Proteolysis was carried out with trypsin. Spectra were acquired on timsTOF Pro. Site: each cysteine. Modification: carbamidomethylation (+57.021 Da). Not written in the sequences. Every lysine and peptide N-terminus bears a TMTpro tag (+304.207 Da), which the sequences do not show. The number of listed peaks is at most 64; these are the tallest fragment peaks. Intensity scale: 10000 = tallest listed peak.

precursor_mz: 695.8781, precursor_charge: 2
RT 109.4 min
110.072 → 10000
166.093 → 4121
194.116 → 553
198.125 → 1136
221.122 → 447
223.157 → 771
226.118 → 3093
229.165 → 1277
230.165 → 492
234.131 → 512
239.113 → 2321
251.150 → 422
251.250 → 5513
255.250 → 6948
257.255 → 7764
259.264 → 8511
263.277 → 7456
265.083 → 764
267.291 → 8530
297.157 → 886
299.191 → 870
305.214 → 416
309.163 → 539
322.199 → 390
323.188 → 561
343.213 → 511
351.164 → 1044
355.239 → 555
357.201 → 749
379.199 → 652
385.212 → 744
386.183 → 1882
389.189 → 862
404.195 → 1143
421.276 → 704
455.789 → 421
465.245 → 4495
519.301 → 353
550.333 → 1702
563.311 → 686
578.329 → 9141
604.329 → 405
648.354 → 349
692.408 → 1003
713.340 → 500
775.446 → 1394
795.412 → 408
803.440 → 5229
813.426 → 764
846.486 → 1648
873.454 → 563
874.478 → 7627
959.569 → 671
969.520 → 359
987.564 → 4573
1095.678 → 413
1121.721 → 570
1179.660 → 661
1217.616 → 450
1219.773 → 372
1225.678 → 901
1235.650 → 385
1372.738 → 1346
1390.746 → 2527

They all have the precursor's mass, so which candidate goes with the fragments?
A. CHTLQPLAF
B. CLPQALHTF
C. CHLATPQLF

The answer is B. The counts of b and y ions that match are 2 for A, 8 for B and 2 for C.

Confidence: 98%
Fragment annotation: 404.195 (y3+); 813.426 (y7+); 465.245 (b1+); 578.329 (b2+); 803.440 (b4+); 874.478 (b5+); 987.564 (b6+); 1225.678 (b8+); 386.183 (y3-H2O+); 795.412 (y7-H2O+); 604.329 (b8-H2O++); 550.333 (a2+); 775.446 (a4+); 846.486 (a5+); 959.569 (a6+); 1390.746 (p+); 297.157 (internal-PQA); 110.072 (imm(H)); 305.214 (whole tag)